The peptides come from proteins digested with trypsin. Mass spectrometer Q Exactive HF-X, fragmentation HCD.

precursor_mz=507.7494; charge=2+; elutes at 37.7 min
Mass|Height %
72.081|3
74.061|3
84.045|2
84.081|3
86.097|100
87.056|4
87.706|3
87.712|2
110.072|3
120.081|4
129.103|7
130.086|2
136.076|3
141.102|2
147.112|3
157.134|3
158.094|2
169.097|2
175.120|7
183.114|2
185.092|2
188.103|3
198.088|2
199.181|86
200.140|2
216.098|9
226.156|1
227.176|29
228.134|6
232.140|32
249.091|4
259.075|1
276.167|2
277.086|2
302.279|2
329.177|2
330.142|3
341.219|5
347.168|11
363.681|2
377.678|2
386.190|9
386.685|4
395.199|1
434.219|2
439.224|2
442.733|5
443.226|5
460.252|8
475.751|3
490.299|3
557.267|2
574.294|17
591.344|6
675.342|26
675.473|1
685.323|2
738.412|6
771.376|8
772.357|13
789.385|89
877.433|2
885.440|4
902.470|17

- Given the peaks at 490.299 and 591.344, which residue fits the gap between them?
  The step is 101.045; threonine (T) has residue mass 101.048 and matches it.

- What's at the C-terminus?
  That is arginine (R).

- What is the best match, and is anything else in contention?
  M(+15.99)EFTTITR, 99%

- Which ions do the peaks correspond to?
  Imm-T = 74.061; Imm-E-18 = 84.045; Imm-L/I = 86.097; Imm-F = 120.081; y1-17 = 158.094; y1 = 175.120; a2 = 249.091; b2-18 = 259.075; y2 = 276.167; b2 = 277.086; prec-64^2 = 475.751; y4 = 490.299; y5 = 591.344; y6 = 738.412
Likely interfering peptide: ILNTNIDGR (2+, m/z 508.28): b2 = 227.176; y2 = 232.140; b3 = 341.219; y3 = 347.168; y4 = 460.252; y5 = 574.294; y6 = 675.342; y7 = 789.385; y8 = 902.470